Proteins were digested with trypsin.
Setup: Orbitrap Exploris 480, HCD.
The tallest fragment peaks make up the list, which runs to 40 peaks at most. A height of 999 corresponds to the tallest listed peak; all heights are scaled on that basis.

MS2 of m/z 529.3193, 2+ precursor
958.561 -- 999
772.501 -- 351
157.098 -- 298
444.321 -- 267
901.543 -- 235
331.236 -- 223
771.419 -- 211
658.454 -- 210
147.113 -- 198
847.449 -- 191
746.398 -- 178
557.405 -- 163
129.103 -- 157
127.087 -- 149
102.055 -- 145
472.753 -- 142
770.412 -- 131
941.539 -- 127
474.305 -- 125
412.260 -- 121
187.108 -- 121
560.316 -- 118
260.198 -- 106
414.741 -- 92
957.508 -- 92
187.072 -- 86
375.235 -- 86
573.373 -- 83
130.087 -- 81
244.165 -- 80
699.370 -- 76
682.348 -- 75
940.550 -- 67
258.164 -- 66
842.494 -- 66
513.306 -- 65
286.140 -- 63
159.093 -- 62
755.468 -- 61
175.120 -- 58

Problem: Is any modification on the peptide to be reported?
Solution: Nope.

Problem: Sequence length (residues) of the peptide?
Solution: Its length is 10 residues.

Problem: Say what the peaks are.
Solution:
102.055	imm. E
129.103	a2
130.087	y1-NH3
147.113	y1
157.098	b2
187.072	internal-GE
260.198	y2
286.140	b3
331.236	y3
444.321	y4
557.405	y5
658.454	y6
755.468	y7-NH3
772.501	y7
901.543	y8
940.550	y9-H2O
941.539	y9-NH3
958.561	y9

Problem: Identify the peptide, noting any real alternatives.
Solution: VGENTILAIK [very strong, 99%]

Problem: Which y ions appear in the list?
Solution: y1, y2, y3, y4, y5, y6, y7, y8 and y9.

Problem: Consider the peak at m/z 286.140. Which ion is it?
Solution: The peak at m/z 286.140 is assigned to b3, which represents the first 3 residues (VGE), charge 1+.